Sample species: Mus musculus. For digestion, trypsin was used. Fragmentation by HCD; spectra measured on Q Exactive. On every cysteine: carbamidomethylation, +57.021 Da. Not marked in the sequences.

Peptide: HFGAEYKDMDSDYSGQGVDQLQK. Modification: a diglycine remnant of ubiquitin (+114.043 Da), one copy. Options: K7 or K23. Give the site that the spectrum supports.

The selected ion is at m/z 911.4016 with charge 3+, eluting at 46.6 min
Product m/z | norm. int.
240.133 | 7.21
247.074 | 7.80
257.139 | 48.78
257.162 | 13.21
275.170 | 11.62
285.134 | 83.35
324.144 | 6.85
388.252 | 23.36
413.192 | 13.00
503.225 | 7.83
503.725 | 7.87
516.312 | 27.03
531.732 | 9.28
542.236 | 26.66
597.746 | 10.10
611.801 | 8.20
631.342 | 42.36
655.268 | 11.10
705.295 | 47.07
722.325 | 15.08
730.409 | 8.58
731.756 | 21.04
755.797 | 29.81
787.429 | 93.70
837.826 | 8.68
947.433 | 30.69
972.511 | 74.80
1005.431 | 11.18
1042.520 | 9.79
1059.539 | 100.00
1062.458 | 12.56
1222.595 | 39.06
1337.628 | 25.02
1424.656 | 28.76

The modification is located at K7, i.e. HFGAEYK[GG]DMDSDYSGQGVDQLQK. y7 at 787.429, y9 at 972.511 and y10 at 1059.539 will fit K7 but will not fit K23.

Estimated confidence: 0.99
Fragment assignments:
1059.539,y10
787.429,y7
285.134,b2
972.511,y9
257.139,a2
705.295,b6
631.342,y5
1222.595,y11
947.433,b7
755.797,b12++
1424.656,y13
516.312,y4
542.236,b5
1337.628,y12
388.252,y3
257.162,y2-H2O
413.192,b4
1062.458,b8
275.170,y2
1005.431,y17-H2O++
1042.520,y10-NH3
531.732,b8++
730.409,y6
611.801,y11++
247.074,internal-DM
324.144,b3-H2O